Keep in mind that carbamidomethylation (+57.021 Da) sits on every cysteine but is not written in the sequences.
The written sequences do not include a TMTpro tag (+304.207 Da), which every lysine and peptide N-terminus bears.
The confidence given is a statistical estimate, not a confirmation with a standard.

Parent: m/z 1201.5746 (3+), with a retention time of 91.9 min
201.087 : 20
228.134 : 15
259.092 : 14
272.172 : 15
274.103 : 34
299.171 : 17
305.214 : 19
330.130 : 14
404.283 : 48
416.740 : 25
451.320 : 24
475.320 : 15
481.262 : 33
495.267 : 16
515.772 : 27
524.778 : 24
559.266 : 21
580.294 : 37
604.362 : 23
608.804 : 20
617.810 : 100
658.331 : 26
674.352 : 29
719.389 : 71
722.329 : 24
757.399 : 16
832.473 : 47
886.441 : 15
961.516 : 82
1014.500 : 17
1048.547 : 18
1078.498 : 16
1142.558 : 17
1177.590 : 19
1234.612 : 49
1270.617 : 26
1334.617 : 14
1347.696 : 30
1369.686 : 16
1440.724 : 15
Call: VAEDLESEGLMAEEVQAVQQQEVYGM(ox)M(ox)PR (0.45) or VAEDLESEGLM(ox)AEEVQAVQQQEVYGMM(ox)PR (0.25) or VAEDLESEGLM(ox)AEEVQAVQQQEVYGM(ox)MPR (0.20)
Too few site-determining ions to place the modification firmly.
Fragment assignments (best match): y2 272.172, b1 404.283, b2 475.320, b3 604.362, b4 719.389, b5 832.473, b6 961.516, b7 1048.547, b8 1177.590, b9 1234.612, b10 1347.696, y5-CH4SO 559.266, y6-CH4SO 722.329, y9-CH4SO 1078.498, y11-CH4SO 1334.617, internal-SEG 274.103, internal-VQA 299.171, internal-AEE 330.130, whole tag 305.214

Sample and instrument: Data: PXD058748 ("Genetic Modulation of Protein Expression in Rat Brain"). The sample was sourced from Rattus norvegicus. The sample: material: whole brain. enzyme=trypsin. MS/MS on Orbitrap Fusion, fragmentation by HCD.